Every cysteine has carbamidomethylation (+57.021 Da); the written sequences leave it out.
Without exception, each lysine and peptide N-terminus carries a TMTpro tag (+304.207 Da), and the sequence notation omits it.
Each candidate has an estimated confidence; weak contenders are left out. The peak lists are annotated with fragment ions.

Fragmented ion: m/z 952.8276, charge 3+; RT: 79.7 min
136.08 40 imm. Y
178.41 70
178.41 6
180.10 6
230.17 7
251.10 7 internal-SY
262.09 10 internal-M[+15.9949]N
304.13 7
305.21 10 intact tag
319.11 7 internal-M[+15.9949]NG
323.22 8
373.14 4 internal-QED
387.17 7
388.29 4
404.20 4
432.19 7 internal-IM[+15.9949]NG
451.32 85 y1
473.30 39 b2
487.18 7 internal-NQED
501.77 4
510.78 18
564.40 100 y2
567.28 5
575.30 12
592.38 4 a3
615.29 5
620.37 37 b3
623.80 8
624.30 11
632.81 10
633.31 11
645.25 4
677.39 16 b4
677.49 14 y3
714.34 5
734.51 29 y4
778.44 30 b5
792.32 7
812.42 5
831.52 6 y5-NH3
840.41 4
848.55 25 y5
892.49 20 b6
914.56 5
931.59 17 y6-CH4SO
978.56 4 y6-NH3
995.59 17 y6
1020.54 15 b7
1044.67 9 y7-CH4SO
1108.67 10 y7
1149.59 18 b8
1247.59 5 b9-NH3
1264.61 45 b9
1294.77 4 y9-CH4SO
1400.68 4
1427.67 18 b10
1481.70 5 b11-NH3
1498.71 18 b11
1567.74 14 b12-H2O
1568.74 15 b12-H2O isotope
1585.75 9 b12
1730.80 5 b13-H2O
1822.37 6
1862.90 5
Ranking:
1. PAFGTNQEDYASYIM[+15.9949]NGIIK (prob. 0.99)
Chemical formula: C116[13C]14H200N26[15N]4O39S
Monoisotopic mass: 2855.4661 Da
Mass error: -1.8 ppm
Bond coverage: 18 of 19
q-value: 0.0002
Precursor neutral mass: 2855.461 Da

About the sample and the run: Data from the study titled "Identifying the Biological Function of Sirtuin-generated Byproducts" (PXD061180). The biological source of the sample is Homo sapiens. Conditions of this sample: strain: HCT116; material: cell lysate; extract: soluble fraction after 48-58 °C heat gradient; multiplexed treatments: water control, O-acetyl-ADP-ribose, ADP-ribose, nicotinamide, NAD, AMP (1 mM each). The protease here was trypsin. Mass spectrometer Orbitrap Fusion Lumos, fragmentation HCD.